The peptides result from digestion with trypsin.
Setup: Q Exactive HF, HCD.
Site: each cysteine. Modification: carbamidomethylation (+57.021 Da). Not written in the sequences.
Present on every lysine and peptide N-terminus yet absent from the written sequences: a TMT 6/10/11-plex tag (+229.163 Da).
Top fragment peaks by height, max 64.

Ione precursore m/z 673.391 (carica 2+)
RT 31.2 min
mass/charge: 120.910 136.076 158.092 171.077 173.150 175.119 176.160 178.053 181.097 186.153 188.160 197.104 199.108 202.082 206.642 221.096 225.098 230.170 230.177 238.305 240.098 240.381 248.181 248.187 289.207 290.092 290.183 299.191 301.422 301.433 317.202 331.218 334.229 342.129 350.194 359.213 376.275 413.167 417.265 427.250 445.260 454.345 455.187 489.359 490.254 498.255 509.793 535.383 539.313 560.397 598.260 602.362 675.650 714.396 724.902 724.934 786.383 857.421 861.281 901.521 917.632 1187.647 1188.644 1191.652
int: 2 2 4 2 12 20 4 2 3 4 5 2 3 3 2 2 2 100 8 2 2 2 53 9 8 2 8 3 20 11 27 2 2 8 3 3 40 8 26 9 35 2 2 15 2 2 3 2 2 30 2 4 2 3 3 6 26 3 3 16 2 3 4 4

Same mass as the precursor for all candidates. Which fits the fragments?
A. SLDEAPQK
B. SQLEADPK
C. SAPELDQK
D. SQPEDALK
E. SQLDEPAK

Which one? D, SQPEDALK. The b and y ions that match come to 2 for A, 4 for B, 2 for C, 8 for D and 4 for E.

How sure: 0.98
Labelled peaks:
376.28 y1
489.36 y2
560.40 y3
901.52 y6
317.20 b1
445.26 b2
786.38 b5
857.42 b6
427.25 b2-18
289.21 a1
417.27 a2
342.13 internal-PED
413.17 internal-PEDA
230.17 whole tag